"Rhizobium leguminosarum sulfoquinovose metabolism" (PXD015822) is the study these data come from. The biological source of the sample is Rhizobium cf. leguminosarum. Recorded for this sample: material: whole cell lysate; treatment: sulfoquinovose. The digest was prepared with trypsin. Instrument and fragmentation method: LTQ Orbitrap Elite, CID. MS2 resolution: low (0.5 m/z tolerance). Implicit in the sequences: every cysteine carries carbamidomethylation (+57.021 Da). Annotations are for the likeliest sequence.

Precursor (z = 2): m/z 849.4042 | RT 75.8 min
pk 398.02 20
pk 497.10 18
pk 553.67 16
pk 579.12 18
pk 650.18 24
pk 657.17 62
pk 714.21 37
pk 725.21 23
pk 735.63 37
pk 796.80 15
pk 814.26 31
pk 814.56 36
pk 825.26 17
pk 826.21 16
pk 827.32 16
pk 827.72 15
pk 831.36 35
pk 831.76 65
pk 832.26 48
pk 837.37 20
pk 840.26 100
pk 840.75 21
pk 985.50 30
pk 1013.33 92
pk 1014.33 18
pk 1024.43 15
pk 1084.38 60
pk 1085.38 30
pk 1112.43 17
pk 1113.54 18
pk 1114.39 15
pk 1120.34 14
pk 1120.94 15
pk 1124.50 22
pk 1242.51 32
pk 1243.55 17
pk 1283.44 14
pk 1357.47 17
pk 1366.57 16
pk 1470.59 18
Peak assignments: precursor-H2O++ at 840.26 | y9 at 1013.33 | y6 at 657.17 | y10 at 1084.38 | y14++ at 735.63 | y12 at 1242.51 | y10 13C at 1085.38 | b8-NH3 at 725.21 | y4 at 398.02 | b9-H2O at 837.37 | y5 at 497.10 | y14 at 1470.59 | y9 13C at 1014.33 | y13 at 1357.47 | y7-H2O at 825.26 | y12 13C at 1243.55 | b10-NH3 at 1024.43 | b12-NH3 at 1283.44
Top candidate: QVLDGTAGLWCVNAGH [0.99]
Modified residues: only the fixed ones
Chemical formula: C73H112N22O23S
Calculated monoisotopic mass: 1696.7991 Da
Bonds covered: 8 of 15
Observed mass: 1696.794 Da
Cleavage: one end was not made by the enzyme
Order not fixed by the main ion series: Q1-V2, G5-T6, G8-W10, N13-H16